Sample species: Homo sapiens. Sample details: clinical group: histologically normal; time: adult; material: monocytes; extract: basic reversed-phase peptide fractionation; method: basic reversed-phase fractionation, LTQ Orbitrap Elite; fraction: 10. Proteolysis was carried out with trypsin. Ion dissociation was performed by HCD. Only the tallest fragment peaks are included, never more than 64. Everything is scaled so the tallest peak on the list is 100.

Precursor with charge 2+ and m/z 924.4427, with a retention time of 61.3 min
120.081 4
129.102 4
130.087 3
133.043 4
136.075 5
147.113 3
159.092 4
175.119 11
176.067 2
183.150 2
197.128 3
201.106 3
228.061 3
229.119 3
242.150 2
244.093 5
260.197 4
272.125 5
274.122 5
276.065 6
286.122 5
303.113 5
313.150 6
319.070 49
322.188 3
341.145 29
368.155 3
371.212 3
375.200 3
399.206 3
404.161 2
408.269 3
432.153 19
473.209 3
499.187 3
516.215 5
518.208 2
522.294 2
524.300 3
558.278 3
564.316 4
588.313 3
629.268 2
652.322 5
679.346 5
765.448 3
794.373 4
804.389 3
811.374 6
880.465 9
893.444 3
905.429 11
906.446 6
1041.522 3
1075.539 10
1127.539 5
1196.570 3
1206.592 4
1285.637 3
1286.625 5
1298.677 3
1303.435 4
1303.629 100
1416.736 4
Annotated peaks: 175.119 -> y1, 375.200 -> y3, 588.313 -> y5, 804.389 -> y7, 905.429 -> y8, 1075.539 -> y10, 1206.592 -> y11, 1303.629 -> y12, 652.322 -> y12^2, 1416.736 -> y13, 319.070 -> b2, 432.153 -> b3, 1285.637 -> y12-18, 1286.625 -> y12-17, 404.161 -> a3, 244.093 -> internal EN, 274.122 -> internal C(cam)L, 286.122 -> internal PMG, 399.206 -> internal IPMG, 133.043 -> imm(C(cam))
Top hit: (carb)-DC(cam)LIPMGITSENVAER (prob. 90%)
Modifications: carbamylation on the N-terminus and carbamidomethylation on C2 | Molecular formula: C75H126N22O28S2 | Backbone bonds with an ion: 10 of 15 | From protein: 3-ketoacyl-CoA thiolase, peroxisomal (ACAA1, P09110) | Organism: Homo sapiens | Precursor neutral mass: 1846.871 Da